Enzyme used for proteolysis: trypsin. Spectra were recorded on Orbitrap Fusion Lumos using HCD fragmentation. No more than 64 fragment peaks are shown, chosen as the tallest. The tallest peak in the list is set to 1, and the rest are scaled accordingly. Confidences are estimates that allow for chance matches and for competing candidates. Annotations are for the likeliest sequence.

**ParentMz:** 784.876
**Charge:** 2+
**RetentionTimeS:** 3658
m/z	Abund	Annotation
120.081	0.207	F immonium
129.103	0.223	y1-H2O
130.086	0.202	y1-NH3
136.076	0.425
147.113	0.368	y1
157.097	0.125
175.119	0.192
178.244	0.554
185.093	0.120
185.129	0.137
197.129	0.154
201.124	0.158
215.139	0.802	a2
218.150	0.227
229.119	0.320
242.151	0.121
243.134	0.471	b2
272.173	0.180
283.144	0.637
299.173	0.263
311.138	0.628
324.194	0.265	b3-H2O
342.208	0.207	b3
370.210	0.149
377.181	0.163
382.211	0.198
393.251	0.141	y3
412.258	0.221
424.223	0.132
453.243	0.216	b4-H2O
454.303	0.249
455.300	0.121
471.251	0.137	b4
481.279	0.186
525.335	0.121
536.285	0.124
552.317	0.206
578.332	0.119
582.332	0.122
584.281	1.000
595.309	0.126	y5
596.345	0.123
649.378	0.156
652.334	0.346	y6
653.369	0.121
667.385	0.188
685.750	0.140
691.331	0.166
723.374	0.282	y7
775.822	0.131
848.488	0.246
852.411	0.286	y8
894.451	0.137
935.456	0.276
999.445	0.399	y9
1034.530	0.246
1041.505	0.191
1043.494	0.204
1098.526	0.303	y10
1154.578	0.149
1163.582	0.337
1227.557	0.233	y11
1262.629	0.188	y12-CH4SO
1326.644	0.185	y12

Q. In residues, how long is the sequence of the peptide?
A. Length: 14 residues.

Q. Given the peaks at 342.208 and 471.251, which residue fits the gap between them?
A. The distance between the peaks is 129.043, which fits the residue mass of glutamate (E), 129.043.

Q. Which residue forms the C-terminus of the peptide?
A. The residue is lysine (K).

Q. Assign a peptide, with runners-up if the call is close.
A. EIVEVM(ox)EAGSDFVK - 90%

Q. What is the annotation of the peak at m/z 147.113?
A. At m/z 147.113 the ion is y1, which denotes the last residue (K), charge 1+.

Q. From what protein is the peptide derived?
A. 2-keto-3-deoxy-phosphogluconate aldolase (Moth_0420, Q2RLD8), residues 120 to 133; the same sequence is also encoded elsewhere (other genes: 1).